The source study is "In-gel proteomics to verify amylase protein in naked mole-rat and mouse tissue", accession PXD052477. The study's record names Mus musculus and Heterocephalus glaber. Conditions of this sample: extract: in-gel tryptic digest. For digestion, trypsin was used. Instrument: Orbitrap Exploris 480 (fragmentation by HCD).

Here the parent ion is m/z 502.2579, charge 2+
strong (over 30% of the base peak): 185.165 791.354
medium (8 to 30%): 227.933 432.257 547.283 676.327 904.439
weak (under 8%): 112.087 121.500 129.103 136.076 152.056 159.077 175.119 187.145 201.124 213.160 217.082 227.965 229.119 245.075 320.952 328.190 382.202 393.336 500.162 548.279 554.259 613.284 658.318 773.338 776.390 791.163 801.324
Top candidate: VLDEDSAVR - confident
Mods: none
Formula: C41H70N12O17
Explained intensity: 82%
Bond coverage: 6 of 8
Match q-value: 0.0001
Measured neutral mass: 1002.501 Da
Peak identities: 112.09: imm(R-NH3), 159.08: SA internal, 175.12: y1+, 185.17: a2+, 201.12: LD-CO internal, 213.16: b2+, 217.08: DE-CO internal, 229.12: LD internal, 245.08: DE internal, 328.19: b3+, 432.26: y4+, 547.28: y5+, 658.32: y6-H2O+, 676.33: y6+, 773.34: y7-H2O+, 791.35: y7+, 904.44: y8+